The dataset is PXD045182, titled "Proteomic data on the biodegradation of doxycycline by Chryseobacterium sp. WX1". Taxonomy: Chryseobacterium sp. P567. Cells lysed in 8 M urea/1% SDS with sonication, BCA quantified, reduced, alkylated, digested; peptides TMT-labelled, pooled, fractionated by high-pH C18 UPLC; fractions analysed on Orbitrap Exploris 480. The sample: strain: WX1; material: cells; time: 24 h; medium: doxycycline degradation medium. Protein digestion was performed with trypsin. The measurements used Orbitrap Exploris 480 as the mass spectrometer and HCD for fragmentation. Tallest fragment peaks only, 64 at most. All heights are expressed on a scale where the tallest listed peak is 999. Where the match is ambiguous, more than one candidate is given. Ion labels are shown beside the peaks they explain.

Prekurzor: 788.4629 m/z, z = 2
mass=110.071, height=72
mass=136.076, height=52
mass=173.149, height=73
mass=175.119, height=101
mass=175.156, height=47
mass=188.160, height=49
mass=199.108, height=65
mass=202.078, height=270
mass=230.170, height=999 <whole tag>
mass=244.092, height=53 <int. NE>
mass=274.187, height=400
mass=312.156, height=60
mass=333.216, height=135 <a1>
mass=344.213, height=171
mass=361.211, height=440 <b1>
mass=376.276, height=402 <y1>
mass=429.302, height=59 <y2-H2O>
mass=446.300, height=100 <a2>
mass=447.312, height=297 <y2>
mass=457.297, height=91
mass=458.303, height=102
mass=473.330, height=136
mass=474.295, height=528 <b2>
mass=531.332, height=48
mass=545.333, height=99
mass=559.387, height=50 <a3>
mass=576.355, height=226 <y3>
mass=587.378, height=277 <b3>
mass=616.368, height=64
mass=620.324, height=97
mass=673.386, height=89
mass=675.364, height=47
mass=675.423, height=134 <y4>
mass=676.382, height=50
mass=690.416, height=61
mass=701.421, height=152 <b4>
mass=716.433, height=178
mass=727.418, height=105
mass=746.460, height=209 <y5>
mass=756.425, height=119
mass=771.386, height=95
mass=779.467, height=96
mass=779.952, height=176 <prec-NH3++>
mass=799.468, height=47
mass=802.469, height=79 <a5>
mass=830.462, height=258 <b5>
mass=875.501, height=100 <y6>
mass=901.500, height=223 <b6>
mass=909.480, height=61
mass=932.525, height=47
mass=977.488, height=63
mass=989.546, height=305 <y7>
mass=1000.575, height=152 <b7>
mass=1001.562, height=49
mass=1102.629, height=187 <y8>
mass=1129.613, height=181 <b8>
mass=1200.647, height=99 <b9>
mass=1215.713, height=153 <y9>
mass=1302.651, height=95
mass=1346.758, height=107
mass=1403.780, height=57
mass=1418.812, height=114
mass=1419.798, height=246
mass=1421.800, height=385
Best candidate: [TMT6plex]-MLINEAVEAK[TMT6plex], 0.99
PTMs: a TMT 6/10/11-plex tag on the N-terminus and a TMT 6/10/11-plex tag on K10 | Share of listed intensity explained: 59% | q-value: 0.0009 | Peptide ends: one end was not made by the enzyme | Stretches of unproven order: none